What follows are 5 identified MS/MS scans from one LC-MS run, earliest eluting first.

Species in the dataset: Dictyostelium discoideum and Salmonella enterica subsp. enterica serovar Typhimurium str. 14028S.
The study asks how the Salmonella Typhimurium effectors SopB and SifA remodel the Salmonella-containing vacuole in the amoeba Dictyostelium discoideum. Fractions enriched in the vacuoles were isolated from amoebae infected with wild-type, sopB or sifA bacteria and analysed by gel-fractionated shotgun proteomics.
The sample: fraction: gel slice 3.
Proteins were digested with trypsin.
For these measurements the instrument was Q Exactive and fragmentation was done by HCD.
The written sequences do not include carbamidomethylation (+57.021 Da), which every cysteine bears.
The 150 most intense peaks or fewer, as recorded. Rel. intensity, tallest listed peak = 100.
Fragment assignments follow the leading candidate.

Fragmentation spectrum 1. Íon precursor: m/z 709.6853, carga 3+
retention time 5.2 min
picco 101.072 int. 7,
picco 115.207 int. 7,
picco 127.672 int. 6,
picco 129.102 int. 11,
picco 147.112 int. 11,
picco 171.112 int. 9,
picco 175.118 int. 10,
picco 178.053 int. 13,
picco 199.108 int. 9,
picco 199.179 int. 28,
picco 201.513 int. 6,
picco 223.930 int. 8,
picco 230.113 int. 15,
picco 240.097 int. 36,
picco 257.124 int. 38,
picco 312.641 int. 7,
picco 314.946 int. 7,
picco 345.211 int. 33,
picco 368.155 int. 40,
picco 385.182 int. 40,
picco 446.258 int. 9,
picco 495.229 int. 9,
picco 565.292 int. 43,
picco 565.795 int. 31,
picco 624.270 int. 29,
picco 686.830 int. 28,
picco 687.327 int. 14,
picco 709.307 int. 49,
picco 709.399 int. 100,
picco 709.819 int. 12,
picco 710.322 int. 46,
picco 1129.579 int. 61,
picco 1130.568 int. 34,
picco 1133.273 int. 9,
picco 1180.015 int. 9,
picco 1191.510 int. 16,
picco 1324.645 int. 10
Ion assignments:
m/z 1129.579: y10
m/z 565.292: y10++
m/z 385.182: b3
m/z 368.155: b3-NH3
m/z 257.124: b2
m/z 240.097: b2-NH3
m/z 345.211: y3
m/z 565.795: y10++ M+1
m/z 624.270: b5-NH3
m/z 230.113: QT internal
m/z 147.112: y1
m/z 129.102: y1-H2O
m/z 171.112: TP-CO internal
m/z 446.258: y4
m/z 199.108: TP internal
m/z 495.229: b4-H2O
m/z 101.072: a1
Candidate: QQQQQQQTPTQQTQTPTK (0.90)

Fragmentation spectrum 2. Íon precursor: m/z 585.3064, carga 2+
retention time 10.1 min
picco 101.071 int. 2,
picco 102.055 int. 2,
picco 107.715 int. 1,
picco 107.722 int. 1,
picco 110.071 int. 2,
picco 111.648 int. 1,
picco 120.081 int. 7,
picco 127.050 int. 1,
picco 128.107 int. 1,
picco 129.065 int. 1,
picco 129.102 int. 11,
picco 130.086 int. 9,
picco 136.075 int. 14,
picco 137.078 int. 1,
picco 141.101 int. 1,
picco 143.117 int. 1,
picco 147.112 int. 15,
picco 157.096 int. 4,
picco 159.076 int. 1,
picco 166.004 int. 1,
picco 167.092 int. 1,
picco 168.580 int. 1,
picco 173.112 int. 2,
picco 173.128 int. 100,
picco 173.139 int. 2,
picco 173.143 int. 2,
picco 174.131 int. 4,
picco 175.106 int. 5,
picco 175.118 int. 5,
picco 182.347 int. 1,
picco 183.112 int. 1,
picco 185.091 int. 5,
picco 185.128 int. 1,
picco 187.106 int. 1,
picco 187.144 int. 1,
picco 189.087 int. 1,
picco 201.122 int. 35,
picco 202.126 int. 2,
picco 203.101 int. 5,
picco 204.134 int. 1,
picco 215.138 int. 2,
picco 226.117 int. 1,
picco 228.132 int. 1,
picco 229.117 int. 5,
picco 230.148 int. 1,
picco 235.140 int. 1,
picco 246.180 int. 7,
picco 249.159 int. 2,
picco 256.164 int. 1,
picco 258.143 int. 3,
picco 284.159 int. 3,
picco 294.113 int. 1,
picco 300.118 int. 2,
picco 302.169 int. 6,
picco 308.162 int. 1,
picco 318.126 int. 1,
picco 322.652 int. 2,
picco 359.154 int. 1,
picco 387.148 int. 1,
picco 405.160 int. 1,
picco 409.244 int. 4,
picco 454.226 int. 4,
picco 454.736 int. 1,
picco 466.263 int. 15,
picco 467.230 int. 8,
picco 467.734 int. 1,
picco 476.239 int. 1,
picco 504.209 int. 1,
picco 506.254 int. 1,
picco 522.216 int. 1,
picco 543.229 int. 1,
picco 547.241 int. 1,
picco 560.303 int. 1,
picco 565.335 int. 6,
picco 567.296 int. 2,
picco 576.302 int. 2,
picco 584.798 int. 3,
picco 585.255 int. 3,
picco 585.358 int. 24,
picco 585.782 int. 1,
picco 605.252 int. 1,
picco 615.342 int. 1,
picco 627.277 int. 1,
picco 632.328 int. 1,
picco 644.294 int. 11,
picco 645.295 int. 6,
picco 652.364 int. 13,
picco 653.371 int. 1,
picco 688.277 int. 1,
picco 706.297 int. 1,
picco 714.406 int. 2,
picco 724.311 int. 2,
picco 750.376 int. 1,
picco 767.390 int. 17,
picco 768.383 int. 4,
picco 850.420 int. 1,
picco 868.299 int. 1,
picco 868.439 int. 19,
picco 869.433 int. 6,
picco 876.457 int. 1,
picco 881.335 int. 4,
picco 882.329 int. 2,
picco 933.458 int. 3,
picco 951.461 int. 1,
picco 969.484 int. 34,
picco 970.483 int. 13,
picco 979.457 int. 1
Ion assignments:
m/z 173.128: a2
m/z 201.122: b2
m/z 969.484: y9
m/z 868.439: y8
m/z 767.390: y7
m/z 147.112: y1
m/z 466.263: y4
m/z 136.075: imm(Y)
m/z 652.364: y6
m/z 970.483: y9 M+1
m/z 129.102: y1-H2O
m/z 130.086: y1-NH3
m/z 246.180: y2
m/z 565.335: y5
m/z 302.169: b3
m/z 185.091: TT-H2O internal
m/z 203.101: TT internal
m/z 175.106: TT-CO internal
m/z 409.244: y3
m/z 157.096: VG internal
m/z 174.131: a2 M+1
m/z 284.159: b3-H2O
m/z 576.302: parent-H2O++
m/z 300.118: TTD-H2O internal
m/z 215.138: LT internal
m/z 202.126: b2 M+1
m/z 183.112: b2-H2O
m/z 653.371: y6 M+1
m/z 187.144: LT-CO internal
m/z 850.420: y8-H2O
m/z 318.126: TTD internal
m/z 187.106: SV internal
m/z 476.239: y9-H2O++
m/z 405.160: TTDS internal
m/z 359.154: DSVG internal
m/z 137.078: imm(Y) M+1
Candidate: SLTTDSVGYVK (0.99)

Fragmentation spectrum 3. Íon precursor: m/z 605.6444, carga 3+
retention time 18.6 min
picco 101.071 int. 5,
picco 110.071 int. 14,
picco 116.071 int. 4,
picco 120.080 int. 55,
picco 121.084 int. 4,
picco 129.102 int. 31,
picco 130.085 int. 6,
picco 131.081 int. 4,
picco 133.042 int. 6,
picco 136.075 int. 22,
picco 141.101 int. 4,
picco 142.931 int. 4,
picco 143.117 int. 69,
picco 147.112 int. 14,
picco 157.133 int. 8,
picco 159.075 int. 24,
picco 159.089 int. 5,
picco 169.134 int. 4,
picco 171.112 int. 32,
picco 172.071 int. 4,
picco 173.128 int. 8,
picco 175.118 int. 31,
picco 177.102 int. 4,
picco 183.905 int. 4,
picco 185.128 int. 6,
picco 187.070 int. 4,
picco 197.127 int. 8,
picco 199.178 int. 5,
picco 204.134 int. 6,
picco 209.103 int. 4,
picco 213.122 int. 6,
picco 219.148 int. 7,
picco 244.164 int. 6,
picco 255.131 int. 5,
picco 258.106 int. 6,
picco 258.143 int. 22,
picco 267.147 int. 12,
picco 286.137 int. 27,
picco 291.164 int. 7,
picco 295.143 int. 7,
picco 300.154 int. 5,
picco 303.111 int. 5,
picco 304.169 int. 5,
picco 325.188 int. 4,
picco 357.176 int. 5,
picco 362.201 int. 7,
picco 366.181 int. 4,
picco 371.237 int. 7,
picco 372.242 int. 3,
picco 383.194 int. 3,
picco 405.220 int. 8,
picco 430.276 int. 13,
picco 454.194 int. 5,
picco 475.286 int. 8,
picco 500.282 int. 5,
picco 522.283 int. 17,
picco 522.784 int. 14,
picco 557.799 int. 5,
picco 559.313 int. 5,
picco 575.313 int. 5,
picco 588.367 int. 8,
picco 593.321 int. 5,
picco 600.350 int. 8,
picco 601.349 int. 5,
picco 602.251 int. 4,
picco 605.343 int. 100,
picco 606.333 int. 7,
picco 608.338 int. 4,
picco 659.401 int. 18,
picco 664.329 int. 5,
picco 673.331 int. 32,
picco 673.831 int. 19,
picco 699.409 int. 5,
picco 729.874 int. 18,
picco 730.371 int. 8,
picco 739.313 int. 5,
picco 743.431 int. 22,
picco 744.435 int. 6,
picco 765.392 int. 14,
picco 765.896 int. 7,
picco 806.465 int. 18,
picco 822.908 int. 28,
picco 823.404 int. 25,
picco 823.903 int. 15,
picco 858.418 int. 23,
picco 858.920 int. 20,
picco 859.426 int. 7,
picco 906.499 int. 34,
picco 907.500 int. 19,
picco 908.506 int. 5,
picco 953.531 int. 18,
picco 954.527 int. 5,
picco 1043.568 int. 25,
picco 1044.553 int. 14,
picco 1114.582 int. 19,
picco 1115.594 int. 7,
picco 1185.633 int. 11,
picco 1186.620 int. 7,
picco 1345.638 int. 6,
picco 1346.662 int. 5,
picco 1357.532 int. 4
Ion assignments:
m/z 143.117: a2
m/z 906.499: y8
m/z 673.331: y12++
m/z 171.112: b2
m/z 175.118: y1
m/z 822.908: y15++
m/z 286.137: b3
m/z 823.404: y15++ M+1
m/z 1043.568: y9
m/z 159.075: AD-CO internal
m/z 858.418: y16++
m/z 258.143: a3
m/z 743.431: y7
m/z 136.075: imm(Y)
m/z 858.920: y16++ M+1
m/z 673.831: y12++ M+1
m/z 907.500: y8 M+1
m/z 1114.582: y10
m/z 729.874: y13++
m/z 522.283: y9++
m/z 823.903: y15++ M+2
m/z 110.071: imm(H)
m/z 765.392: y14++
m/z 522.784: y9++ M+1
m/z 430.276: y4
m/z 1185.633: y11
m/z 157.133: AI-CO internal
m/z 730.371: y13++ M+1
m/z 1115.594: y10 M+1
m/z 765.896: y14++ M+1
m/z 859.426: y16++ M+2
m/z 744.435: y7 M+1
m/z 1345.638: y12
m/z 133.042: imm(C(cam))
m/z 185.128: AI internal
m/z 258.106: ADA internal
m/z 303.111: CAA internal
m/z 664.329: y12-H2O++
m/z 300.154: DAI internal
m/z 593.321: y11++
m/z 908.506: y8 M+2
m/z 557.799: y10++
m/z 357.176: b4
m/z 559.313: y5
m/z 209.103: AH internal
m/z 187.070: AD internal
Candidate: VADAICAAHYALEAALR (0.99)

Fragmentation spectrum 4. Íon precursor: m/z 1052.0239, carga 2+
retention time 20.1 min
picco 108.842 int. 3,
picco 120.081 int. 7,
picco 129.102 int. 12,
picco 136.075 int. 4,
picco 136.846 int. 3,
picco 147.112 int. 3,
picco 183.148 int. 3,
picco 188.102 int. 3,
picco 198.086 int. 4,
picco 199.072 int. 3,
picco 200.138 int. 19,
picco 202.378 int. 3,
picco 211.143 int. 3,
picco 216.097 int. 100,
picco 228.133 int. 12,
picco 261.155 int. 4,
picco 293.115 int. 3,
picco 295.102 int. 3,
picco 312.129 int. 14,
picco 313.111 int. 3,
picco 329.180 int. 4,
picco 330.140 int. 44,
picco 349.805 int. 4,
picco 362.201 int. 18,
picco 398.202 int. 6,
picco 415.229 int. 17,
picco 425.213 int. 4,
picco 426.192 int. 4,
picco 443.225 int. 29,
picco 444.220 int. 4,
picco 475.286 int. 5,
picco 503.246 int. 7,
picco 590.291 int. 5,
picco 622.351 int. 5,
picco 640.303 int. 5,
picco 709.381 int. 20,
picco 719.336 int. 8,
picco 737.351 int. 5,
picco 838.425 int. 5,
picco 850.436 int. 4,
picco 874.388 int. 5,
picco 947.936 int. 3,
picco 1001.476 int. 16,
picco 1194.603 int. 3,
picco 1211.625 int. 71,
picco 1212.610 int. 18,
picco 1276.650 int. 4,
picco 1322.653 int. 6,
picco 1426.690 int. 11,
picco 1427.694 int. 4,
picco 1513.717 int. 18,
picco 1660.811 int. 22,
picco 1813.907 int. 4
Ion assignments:
m/z 216.097: b2
m/z 1211.625: y10
m/z 330.140: b3
m/z 443.225: b4
m/z 1660.811: y14
m/z 709.381: y6
m/z 200.138: NI-CO internal
m/z 362.201: y3
m/z 415.229: a4
m/z 312.129: b3-H2O
m/z 228.133: NI internal
m/z 129.102: y1-H2O
m/z 120.081: imm(F)
m/z 503.246: PLYE internal
m/z 1322.653: y11-NH3
m/z 622.351: y5
m/z 737.351: PLYESF internal
m/z 590.291: b5
m/z 475.286: y4
m/z 838.425: y7
m/z 261.155: y2
m/z 425.213: b4-H2O
m/z 198.086: b2-H2O
m/z 136.075: imm(Y)
m/z 426.192: b4-NH3
m/z 329.180: TNI internal
m/z 313.111: b3-NH3
m/z 147.112: y1
m/z 1194.603: y10-NH3
m/z 199.072: b2-NH3
m/z 211.143: PL internal
m/z 188.102: a2
m/z 183.148: PL-CO internal
Candidate: NTNIFSSQPLYESFITNK (0.99)

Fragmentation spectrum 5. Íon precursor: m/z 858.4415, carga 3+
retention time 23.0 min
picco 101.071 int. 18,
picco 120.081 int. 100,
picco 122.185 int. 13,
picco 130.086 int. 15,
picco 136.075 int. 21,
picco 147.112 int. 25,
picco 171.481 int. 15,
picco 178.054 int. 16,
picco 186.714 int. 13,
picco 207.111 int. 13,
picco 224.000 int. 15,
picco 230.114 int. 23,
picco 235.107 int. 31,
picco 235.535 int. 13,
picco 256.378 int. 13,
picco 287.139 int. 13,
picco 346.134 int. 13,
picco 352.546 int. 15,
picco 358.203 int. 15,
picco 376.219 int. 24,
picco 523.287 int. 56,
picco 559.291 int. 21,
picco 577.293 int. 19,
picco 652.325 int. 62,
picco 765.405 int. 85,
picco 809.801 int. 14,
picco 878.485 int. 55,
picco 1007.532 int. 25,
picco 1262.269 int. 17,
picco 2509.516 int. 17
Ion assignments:
m/z 120.081: imm(F)
m/z 765.405: y6
m/z 652.325: y5
m/z 523.287: y4
m/z 878.485: y7
m/z 235.107: b2
m/z 147.112: y1
m/z 1007.532: y8
m/z 376.219: y3
m/z 230.114: TQ internal
m/z 136.075: imm(Y)
m/z 559.291: b5-H2O
m/z 577.293: b5
m/z 101.071: imm(Q)
m/z 130.086: y1-NH3
m/z 358.203: y3-H2O
m/z 207.111: a2
Candidate: YATQIISQGIFSEQELLEFTQK (0.90)